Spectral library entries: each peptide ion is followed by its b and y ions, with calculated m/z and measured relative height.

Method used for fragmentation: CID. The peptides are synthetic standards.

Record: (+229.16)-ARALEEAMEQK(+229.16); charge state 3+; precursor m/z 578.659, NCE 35
188.642		32 y1++
229.158		65 b2++
252.671		48 y2++
264.676		16 b3++
301.207		48 b1
317.192		65 y3++
321.218		16 b4++
376.276		1000 y1
382.712		48 y4++
385.740		194 b5++
418.231		32 y5++
450.261		661 b6++
457.308		48 b2
485.780		532 b7++
504.334		855 y2
528.346		97 b3
547.273		161 y7++
551.300		871 b8++
603.815		81 y8++
615.821		774 b9++
633.377		436 y3
641.430		48 b4
679.850		371 b10++
717.385		161 y10++
764.417		226 y4
770.472		65 b5
835.455		161 y5
899.515		65 b6
964.497		65 y6
970.552		97 b7
1101.592		48 b8
1277.661		16 y9

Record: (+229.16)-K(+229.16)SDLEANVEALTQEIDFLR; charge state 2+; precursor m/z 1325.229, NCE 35
435.271		328 y3
550.298		34 y4
587.428		172 b1
663.382		121 y5
674.460		69 b2
717.385		34 y12++
722.906		34 b9++
758.425		69 b10++
774.407		17 y13++
789.487		983 b3
792.425		69 y6
814.967		34 b11++
865.490		17 b12++
874.447		17 y15++
902.571		103 b4
920.484		86 y7
929.520		34 b13++
988.502		17 y17++
994.041		69 b14++
1021.531		190 y8
1031.614		431 b5
1050.583		52 b15++
1102.651		155 b6
1108.097		172 b16++
1134.615		103 y9
1181.631		103 b17++
1205.652		466 y10
1216.694		276 b7
1238.173		138 b18++
1315.762		138 b8
1334.695		155 y11
1433.763		138 y12
1444.805		414 b9
1515.842		172 b10
1547.806		172 y13
1618.844		396 y14
1628.926		172 b11
1729.974		121 b12
1747.886		121 y15
1858.032		86 b13
1860.970		1000 y16
1975.997		86 y17
1987.075		172 b14

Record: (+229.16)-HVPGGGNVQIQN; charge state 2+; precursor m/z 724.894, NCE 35
261.119		50 y2
367.229		170 b1
374.203		50 y3
424.732		90 b7++
466.298		650 b2
474.267		200 b8++
502.262		40 y4
538.296		630 b9++
563.350		10 b3
594.838		420 b10++
601.330		20 y5
620.372		30 b4
658.867		1000 b11++
677.393		30 b5
734.415		20 b6
848.458		70 b7
947.526		290 b8
983.490		500 y10
1075.585		280 b9
1082.559		30 y11
1188.669		350 b10

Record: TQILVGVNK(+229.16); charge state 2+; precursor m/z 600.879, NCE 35
230.114		210 b2
343.198		210 b3
373.242		20 y5++
376.276		390 y1
429.784		50 y6++
456.282		230 b4
486.326		190 y7++
490.319		750 y2
550.355		160 y8++
555.350		650 b5
589.387		280 y3
612.372		140 b6
646.409		1000 y4
711.440		470 b7
745.477		320 y5
825.483		130 b8
858.561		230 y6
971.645		130 y7